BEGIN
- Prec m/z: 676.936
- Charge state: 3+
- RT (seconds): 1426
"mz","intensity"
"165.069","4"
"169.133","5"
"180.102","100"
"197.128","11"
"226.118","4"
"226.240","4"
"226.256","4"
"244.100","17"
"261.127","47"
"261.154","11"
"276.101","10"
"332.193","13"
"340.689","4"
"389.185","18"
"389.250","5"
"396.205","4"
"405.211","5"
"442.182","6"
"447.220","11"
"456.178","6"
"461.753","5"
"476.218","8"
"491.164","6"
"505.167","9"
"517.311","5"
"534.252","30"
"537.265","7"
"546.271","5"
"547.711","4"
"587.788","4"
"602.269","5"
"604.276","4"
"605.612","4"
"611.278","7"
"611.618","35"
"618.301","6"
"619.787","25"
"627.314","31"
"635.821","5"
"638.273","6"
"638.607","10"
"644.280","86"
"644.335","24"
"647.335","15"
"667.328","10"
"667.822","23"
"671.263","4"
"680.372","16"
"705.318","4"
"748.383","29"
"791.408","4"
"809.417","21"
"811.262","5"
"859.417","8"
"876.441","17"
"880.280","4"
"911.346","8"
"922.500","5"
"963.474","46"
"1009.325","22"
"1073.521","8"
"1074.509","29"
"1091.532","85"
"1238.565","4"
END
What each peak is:
| m/z | ion |
|---|---|
| 340.689 | y5++ |
| 389.250 | y3 |
| 405.211 | y6++ |
| 461.753 | y7++ |
| 505.167 | b9-H3PO4++ |
| 517.311 | y4 |
| 618.301 | y10-H3PO4++ |
| 644.280 | precursor-H3PO4+++ |
| 671.263 | precursor-NH3+++ |
| 680.372 | y5 |
| 791.408 | y6-H2O |
| 809.417 | y6 |
| 811.262 | b7 |
| 880.280 | b8-H3PO4 |
| 922.500 | y7 |
| 1009.325 | b9-H3PO4 |
What it could be:
#1 AARDS[Phospho]DDS[Phospho]EIEYQNKK | 99%
Monoisotopic mass: 2027.7875 Da; Intensity explained: 21%; Bonds covered: 6 of 15; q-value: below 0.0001; Residues whose order the peaks leave open: A1-D7, S8-E9, N14-K16
Probable second peptide in the scan: IM[Oxidation]QSQTLSDANK (2+), giving b2 261.127, y2 261.154, y3 332.193, b3 389.185, y4 447.220, b4 476.218, y5 534.252, b5 604.276, y6 647.335, y7 748.383, y8 876.441, y9 963.474, y10 1091.532, y11 1238.565

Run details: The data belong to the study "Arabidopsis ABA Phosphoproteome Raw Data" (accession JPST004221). The material is from Arabidopsis thaliana. The sample: strain: Col-0; genotype: wild type; material: root; treatment: abscisic acid (ABA); dose: 50 µM; time: 0 min; extract: phosphopeptide enrichment (HAMMOC). The protein sample was treated with trypsin for digestion. MS instrument: Q Exactive | fragmentation: HCD.